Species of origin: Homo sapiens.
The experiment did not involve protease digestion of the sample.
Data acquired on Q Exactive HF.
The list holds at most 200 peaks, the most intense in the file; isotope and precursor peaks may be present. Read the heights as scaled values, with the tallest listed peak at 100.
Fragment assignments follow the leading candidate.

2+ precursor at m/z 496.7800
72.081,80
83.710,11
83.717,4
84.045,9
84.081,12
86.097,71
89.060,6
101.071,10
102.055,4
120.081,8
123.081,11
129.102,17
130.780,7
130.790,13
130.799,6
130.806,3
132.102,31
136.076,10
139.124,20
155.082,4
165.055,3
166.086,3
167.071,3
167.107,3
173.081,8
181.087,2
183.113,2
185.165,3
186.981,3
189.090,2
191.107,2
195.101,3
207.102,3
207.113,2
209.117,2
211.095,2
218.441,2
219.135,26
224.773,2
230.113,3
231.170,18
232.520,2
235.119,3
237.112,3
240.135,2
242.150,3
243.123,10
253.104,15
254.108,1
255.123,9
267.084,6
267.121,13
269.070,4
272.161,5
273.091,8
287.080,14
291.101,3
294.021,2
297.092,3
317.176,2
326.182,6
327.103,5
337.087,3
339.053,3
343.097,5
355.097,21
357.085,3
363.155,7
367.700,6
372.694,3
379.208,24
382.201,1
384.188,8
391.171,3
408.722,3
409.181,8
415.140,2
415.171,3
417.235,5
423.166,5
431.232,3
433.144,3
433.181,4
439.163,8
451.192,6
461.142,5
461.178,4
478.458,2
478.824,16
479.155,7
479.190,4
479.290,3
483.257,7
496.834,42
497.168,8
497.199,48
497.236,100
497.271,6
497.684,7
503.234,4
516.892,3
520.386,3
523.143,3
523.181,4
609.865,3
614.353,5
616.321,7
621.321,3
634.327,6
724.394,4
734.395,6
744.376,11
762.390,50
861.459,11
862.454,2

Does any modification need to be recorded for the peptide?
No, nothing to report.

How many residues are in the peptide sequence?
Its length is 9 residues.

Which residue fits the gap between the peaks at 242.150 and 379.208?
The residue mass of histidine (H) is 137.059, which matches the gap of 137.058.

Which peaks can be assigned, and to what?
132.102 y(1) +L, 231.170 y(2) +V, 614.353 y(6), 242.150 b(2) +IQ, 379.208 b(3) +H, 634.327 b(6) +PGT, 762.390 b(7) +Q, 861.459 b(8) +V, 431.232 b(8)^2, 367.700 y(7)-NH3^2, 616.321 b(6)-H2O, 744.376 b(7)-H2O, 372.694 b(7)-H2O^2, 734.395 a(7), 384.188 int. PGTQ, 483.257 int. PGTQV, 72.081 V immonium, 84.045 Q-NH3 immonium, 86.097 L/I immonium, 101.071 Q immonium

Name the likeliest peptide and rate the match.
IQHPGTQVL
Confidence: high

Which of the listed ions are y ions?
y1, y2 and y6.

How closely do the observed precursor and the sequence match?
Expected m/z 496.7798; deviation +0.4 ppm.